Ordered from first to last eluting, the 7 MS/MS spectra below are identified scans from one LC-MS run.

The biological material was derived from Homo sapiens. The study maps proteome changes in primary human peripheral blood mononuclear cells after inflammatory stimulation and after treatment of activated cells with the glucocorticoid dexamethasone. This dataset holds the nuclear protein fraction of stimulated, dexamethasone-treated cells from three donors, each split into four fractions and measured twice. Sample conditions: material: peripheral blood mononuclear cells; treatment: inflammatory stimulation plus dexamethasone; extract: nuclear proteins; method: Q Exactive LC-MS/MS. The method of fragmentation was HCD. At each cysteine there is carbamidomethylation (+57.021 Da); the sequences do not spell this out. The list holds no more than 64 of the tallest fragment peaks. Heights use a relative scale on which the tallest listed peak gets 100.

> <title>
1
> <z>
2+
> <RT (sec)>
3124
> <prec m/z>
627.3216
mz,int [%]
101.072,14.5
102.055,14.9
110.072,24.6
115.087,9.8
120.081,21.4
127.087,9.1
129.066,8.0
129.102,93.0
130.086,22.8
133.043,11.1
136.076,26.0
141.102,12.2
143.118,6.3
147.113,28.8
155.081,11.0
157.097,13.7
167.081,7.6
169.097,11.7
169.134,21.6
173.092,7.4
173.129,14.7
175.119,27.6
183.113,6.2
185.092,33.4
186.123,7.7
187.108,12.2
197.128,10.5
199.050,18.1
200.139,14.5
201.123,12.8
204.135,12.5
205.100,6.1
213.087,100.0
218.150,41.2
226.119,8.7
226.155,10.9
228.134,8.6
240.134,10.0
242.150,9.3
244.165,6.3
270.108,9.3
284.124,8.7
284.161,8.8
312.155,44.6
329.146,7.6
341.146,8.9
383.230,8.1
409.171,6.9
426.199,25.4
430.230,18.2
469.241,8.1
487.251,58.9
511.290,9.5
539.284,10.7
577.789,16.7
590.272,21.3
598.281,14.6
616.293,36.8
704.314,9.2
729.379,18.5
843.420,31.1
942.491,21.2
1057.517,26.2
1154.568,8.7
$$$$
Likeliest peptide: VPDVNIEGPDAK (prob. 99%)
Peak annotations: imm E (102.06), y1-H2O (129.10), y1-NH3 (130.09), y1 (147.11), a2 (169.13), b2 (197.13), y2-H2O (200.14), y2-NH3 (201.12), y2 (218.15), int(GPD) (270.11), int(EGP) (284.12), a3 (284.16), b3 (312.16), int(DVN) (329.15), int(GPDA) (341.15), int(PDVN) (426.20), y4 (430.23), y5-H2O (469.24), y5 (487.25), int(PDVNI) (539.28), y11++ (577.79), y6-H2O (598.28), y6 (616.29), y7 (729.38), y8 (843.42), y9 (942.49), y10 (1057.52), y11 (1154.57)

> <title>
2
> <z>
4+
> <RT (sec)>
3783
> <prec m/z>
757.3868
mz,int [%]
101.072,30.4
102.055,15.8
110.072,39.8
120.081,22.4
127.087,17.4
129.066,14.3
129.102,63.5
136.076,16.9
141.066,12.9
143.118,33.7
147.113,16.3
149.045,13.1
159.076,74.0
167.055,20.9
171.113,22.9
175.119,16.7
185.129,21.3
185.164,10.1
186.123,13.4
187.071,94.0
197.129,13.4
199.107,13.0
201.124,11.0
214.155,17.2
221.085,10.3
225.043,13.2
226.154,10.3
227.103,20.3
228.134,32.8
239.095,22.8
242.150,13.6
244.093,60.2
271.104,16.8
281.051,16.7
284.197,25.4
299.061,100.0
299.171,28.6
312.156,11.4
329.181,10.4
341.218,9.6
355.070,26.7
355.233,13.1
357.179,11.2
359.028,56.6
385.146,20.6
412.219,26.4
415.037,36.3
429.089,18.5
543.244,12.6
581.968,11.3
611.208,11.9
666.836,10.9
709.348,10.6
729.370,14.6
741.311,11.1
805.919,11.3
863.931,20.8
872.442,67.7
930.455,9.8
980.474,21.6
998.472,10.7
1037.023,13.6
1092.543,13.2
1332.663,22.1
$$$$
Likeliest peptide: DAGEGLLAVQITDPEGKPKKTHIQDNHD (prob. 90%)
Peak annotations: imm Q (101.07), imm E (102.06), imm H (110.07), a2 (159.08), b2 (187.07), b3 (244.09), y2 (271.10), int(GLL) (284.20), int(AVQ) (299.17), int(VQI) (341.22), int(GLLA) (355.23), int(IQD) (357.18), y3 (385.15), int(PEGK) (412.22), b6 (543.24), y15+++ (581.97), y5-NH3 (611.21), y11++ (666.84), b8-H2O (709.35), y6 (741.31), y15-NH3++ (863.93), y15++ (872.44), y17++ (980.47), y18++ (1037.02), y19-NH3++ (1092.54), y11 (1332.66)

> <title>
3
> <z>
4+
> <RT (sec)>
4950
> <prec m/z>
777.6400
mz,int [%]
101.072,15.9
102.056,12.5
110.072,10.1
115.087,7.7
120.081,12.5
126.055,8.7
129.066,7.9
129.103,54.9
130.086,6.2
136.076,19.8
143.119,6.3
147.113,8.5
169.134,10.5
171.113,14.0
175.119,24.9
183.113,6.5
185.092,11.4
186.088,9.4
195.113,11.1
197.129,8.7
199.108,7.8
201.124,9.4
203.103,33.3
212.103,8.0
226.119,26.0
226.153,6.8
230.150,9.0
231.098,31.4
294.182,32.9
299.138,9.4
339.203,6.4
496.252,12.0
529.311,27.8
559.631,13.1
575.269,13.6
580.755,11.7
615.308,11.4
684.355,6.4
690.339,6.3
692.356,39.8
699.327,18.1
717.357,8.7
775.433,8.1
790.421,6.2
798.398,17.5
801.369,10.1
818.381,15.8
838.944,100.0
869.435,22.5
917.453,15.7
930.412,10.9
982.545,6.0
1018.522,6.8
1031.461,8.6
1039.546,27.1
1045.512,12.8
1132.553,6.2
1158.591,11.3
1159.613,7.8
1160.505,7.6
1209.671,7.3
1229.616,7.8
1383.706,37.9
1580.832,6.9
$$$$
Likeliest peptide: TETKDPSSGQEVATPPVPQLQVCEPKER (prob. 90%)
Peak annotations: imm Q (101.07), imm E (102.06), int(VA-CO) (143.12), int(PV-CO) (169.13), int(VA) (171.11), y1 (175.12), int(PS) (185.09), int(GQ) (186.09), int(PP) (195.11), int(PV) (197.13), int(TP) (199.11), a2 (203.10), int(PQ) (226.12), int(PK) (226.15), int(TK) (230.15), b2 (231.10), int(PPV) (294.18), int(PQL) (339.20), y4 (529.31), y14+++ (559.63), b5 (575.27), b11++ (580.76), y11++ (692.36), y13++ (790.42), y6 (818.38), y14++ (838.94), y7 (917.45), b10 (1031.46), y8 (1045.51), y9 (1158.59), b11 (1160.51), y11 (1383.71)

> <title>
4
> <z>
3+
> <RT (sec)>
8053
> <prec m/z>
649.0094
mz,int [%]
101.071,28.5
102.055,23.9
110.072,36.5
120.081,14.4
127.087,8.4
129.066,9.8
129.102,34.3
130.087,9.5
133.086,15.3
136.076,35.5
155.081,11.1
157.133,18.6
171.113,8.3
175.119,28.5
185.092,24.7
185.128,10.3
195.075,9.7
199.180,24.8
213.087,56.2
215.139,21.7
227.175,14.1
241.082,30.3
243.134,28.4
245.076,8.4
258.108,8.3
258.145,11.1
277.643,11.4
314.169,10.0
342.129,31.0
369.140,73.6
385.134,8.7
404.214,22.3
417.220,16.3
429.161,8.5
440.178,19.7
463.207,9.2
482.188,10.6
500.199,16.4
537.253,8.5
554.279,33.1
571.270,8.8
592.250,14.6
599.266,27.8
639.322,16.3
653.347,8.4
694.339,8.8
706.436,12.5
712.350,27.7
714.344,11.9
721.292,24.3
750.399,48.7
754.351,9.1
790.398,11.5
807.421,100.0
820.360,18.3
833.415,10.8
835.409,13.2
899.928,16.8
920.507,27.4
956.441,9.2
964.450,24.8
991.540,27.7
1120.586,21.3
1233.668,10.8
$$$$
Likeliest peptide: PDESAVLLEAIGPVHQNR (prob. 99%)
Peak annotations: imm Q (101.07), imm E (102.06), imm H (110.07), int(GP-CO) (127.09), int(GP) (155.08), int(AI-CO) (157.13), int(AV) (171.11), y1 (175.12), a2 (185.09), int(AI) (185.13), b2-H2O (195.08), int(LL-CO) (199.18), b2 (213.09), int(LE-CO) (215.14), int(LL) (227.18), int(LE) (243.13), int(DE) (245.08), int(SAV) (258.15), y4++ (277.64), int(LEA) (314.17), b3 (342.13), y7++ (404.21), y3 (417.22), b4 (429.16), b5-H2O (482.19), b5 (500.20), y4-NH3 (537.25), y4 (554.28), a6 (571.27), b6 (599.27), y5 (653.35), b7-H2O (694.34), b7 (712.35), y6 (750.40), y7-NH3 (790.40), y7 (807.42), y8 (920.51), y9 (991.54), y10 (1120.59), y11 (1233.67)

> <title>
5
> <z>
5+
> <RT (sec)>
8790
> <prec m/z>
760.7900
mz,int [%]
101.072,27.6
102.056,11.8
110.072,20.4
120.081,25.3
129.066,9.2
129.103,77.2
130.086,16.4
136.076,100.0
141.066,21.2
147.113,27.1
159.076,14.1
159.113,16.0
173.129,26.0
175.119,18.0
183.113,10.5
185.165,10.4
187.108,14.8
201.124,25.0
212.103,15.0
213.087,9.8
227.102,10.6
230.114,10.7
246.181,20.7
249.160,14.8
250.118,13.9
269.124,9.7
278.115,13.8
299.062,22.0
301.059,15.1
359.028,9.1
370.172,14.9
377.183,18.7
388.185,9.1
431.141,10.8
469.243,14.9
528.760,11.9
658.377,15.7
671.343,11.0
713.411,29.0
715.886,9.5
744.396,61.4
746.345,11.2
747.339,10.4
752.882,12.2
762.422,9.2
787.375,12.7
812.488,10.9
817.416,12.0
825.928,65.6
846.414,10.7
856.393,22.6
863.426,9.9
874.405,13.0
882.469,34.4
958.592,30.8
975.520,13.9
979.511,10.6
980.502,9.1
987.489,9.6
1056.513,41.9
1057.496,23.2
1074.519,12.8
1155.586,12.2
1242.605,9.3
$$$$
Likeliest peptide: GTQTVNYVPSREGPYSISVLYGDEEVPRSPFKVK picked at isotope +1 (prob. 85%)
Peak annotations: imm Q (101.07), imm E (102.06), imm F (120.08), y1-H2O (129.10), y1-NH3 (130.09), imm Y (136.08), b2-H2O (141.07), y1 (147.11), b2 (159.08), int(SV-CO) (159.11), int(TV-CO) (173.13), int(TV-H2O) (183.11), int(SV) (187.11), int(TV) (201.12), int(TQ-H2O) (212.10), int(TQ) (230.11), y2 (246.18), int(NY-CO) (250.12), b3-H2O (269.12), int(NY) (278.12), b4-H2O (370.17), int(VNY) (377.18), b4 (388.19), int(GDEE) (431.14), b5-H2O (469.24), y11++ (658.38), int(PRSPFK) (713.41), y12++ (715.89), y13++ (744.40), b7-H2O (746.35), y14-NH3++ (817.42), y14++ (825.93), b8 (863.43), y15++ (882.47), y8 (958.59), y17++ (975.52), y26+++ (979.51), b23++ (1242.61)

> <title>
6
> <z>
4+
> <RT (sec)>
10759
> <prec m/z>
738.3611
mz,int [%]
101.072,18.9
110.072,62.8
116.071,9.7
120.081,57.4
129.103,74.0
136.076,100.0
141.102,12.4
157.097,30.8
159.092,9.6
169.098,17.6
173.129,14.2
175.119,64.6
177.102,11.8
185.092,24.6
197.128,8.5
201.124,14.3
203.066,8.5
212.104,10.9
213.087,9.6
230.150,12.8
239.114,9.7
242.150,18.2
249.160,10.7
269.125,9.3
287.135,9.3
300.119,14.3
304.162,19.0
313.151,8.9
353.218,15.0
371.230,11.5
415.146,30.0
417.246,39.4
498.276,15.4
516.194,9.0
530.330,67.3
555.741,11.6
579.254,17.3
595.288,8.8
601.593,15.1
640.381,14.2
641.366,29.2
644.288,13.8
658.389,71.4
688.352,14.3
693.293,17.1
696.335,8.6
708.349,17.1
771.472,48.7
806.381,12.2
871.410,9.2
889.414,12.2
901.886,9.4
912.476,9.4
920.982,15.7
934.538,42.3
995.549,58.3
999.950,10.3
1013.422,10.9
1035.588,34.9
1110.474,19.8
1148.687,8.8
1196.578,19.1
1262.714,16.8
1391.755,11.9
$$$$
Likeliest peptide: PSDDTKGFFDPNTHENLTYLQLLQ(deam)R (prob. 99%)
Peak annotations: imm Q (101.07), imm H (110.07), imm F (120.08), imm Y (136.08), a2 (157.10), y1 (175.12), b2 (185.09), int(SD) (203.07), int(PN) (212.10), int(DP) (213.09), int(TK) (230.15), int(TH) (239.11), int(LQ) (242.15), y2-NH3 (287.14), b3 (300.12), y2 (304.16), int(PNT) (313.15), b4 (415.15), y3 (417.25), b5 (516.19), y4 (530.33), b10++ (555.74), int(PNTHE) (579.25), b16+++ (601.59), y5-NH3 (641.37), b6 (644.29), y5 (658.39), int(PNTHEN) (693.29), y6 (771.47), b16++ (901.89), y15-NH3++ (912.48), y15++ (920.98), y7 (934.54), b18-H2O++ (999.95), y8 (1035.59), b10 (1110.47), y10 (1262.71), y11 (1391.76)

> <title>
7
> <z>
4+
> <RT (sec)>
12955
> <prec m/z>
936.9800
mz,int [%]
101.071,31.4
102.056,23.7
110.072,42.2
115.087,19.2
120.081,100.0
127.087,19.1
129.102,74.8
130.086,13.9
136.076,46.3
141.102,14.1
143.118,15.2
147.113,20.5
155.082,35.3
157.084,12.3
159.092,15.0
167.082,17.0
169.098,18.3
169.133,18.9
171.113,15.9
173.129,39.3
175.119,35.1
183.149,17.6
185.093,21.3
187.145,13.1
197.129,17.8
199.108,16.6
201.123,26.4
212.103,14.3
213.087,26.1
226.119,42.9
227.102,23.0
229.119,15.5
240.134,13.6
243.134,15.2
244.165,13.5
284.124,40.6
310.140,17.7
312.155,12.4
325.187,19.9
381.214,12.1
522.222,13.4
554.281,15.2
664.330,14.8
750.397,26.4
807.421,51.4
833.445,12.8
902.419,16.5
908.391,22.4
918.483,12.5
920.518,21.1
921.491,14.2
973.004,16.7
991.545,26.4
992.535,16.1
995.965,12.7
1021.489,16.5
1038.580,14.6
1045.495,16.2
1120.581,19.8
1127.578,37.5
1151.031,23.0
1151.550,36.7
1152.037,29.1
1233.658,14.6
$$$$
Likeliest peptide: LSPGEPSPVLGTVEAGPPDPDESAVLLEAIGPVHQNR (prob. 90%)
Peak annotations: imm Q (101.07), imm E (102.06), imm H (110.07), a2 (173.13), y1 (175.12), b2 (201.12), int(AGP) (226.12), int(PGE) (284.12), int(PPD) (310.14), int(PSPV) (381.21), int(PPDPD) (522.22), y4 (554.28), y6 (750.40), y7 (807.42), y8 (920.52), y18++ (973.00), y9 (991.55), y10 (1120.58), y21++ (1127.58), y11 (1233.66)